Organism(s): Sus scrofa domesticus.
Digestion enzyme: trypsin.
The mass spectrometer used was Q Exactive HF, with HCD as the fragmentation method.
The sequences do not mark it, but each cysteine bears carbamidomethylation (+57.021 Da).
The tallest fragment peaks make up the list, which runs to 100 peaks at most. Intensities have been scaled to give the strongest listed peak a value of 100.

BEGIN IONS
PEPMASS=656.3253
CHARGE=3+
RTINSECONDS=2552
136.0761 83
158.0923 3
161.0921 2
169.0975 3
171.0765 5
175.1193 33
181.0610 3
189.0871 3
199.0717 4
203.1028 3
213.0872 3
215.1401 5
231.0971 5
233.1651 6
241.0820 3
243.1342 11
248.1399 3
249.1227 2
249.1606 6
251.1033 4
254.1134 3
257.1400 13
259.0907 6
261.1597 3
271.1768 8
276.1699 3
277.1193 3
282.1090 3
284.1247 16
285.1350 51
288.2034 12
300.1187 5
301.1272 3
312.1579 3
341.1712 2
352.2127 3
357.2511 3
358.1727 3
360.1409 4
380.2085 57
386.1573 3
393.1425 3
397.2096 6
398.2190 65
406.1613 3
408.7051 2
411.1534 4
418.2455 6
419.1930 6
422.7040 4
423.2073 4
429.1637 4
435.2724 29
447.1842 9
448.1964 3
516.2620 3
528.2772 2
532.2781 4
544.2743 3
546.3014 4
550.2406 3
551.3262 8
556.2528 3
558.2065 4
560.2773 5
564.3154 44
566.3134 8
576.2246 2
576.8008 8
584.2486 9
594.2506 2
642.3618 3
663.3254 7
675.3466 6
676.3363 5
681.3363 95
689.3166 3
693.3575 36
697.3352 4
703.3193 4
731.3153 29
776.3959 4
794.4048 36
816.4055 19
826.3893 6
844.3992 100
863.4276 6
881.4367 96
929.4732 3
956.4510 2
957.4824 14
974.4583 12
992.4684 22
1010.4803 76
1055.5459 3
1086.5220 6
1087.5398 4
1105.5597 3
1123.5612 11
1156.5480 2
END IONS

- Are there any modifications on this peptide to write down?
  No modification to report.

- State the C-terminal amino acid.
  R, arginine.

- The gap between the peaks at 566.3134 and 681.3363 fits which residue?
  The difference is 115.0229, which corresponds to aspartate (D), residue mass 115.0269.

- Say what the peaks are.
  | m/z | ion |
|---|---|
| 175.12 | y1 +R |
| 288.20 | y2 +I |
| 435.27 | y3 +F |
| 564.32 | y4 +E |
| 693.36 | y5 +E |
| 794.40 | y6 +T |
| 881.44 | y7 +S |
| 1010.48 | y8 +E |
| 1123.56 | y9 +L |
| 285.14 | b2 +HF |
| 398.22 | b3 +I |
| 248.14 | b4 2+ +P |
| 566.31 | b5 +A |
| 681.34 | b6 +D |
| 341.17 | b6 2+ |
| 844.40 | b7 +Y |
| 422.70 | b7 2+ |
| 957.48 | b8 +L |
| 1086.52 | b9 +E |
| 158.09 | y1-NH3 |
| 271.18 | y2-NH3 |
| 418.25 | y3-NH3 |
| 546.30 | y4-H2O |
| 675.35 | y5-H2O |
| 676.34 | y5-NH3 |
| 776.40 | y6-H2O |
| 863.43 | y7-H2O |
| 992.47 | y8-H2O |
| 1105.56 | y9-H2O |
| 380.21 | b3-H2O |
| 663.33 | b6-H2O |
| 826.39 | b7-H2O |
| 257.14 | a2 |
| 816.41 | a7 |
| 161.09 | internal ST-CO |
| 169.10 | internal PA |
| 171.08 | internal ST-H2O |
| 189.09 | internal ST |
| 203.10 | internal TE-CO |
| 213.09 | internal TE-H2O |
| 215.14 | internal LE-CO |
| 231.10 | internal TE |
| 233.17 | internal FI-CO |
| 241.08 | internal EE-H2O |
| 243.13 | internal LE |
| 249.12 | internal EF-CO |
| 259.09 | internal EE |
| 261.16 | internal FI |
| 277.12 | internal EF |
| 284.12 | internal PAD |
| 360.14 | internal TEE |
| 397.21 | internal IPAD |
| 406.16 | internal EEF |
| 689.32 | internal PADYLE |
| 136.08 | immonium Y |

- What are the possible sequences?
  * HFIPADYLESTEEFIR, 99%